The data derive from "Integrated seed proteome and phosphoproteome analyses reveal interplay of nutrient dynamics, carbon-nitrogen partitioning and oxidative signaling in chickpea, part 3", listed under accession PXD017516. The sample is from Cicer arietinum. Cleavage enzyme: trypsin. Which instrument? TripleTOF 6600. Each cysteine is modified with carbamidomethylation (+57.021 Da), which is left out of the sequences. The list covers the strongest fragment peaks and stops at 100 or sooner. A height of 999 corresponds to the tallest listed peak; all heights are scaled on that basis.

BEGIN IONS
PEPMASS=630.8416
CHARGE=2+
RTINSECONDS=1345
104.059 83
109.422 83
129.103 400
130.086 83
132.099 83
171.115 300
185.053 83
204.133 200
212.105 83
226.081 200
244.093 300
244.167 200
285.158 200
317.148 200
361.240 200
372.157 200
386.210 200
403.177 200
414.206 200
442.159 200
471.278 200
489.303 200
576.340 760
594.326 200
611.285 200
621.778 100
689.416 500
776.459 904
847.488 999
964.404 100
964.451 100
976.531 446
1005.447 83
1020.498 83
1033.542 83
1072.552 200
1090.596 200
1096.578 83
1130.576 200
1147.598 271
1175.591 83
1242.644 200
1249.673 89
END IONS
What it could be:
1) LGNEASISQTIK	almost certain
Modified residues: none | Chemical formula: C53H93N15O20 | Error: -2.8 ppm | Taxon: Cicer arietinum | Neutral mass: 1259.669 Da | Residues whose order the peaks leave open: T10-K12
Interpreted peaks: {"129.10": "y1-18", "130.09": "y1-17", "171.12": "b2", "226.08": "int NE-18", "244.09": "int NE", "285.16": "b3", "317.15": "int SQT", "361.24": "y3", "414.21": "b4", "489.30": "y4", "576.34": "y5", "689.42": "y6", "776.46": "y7", "847.49": "y8", "976.53": "y9", "1072.55": "y10-18", "1096.58": "b11-18", "1130.58": "y11-17", "1147.60": "y11"}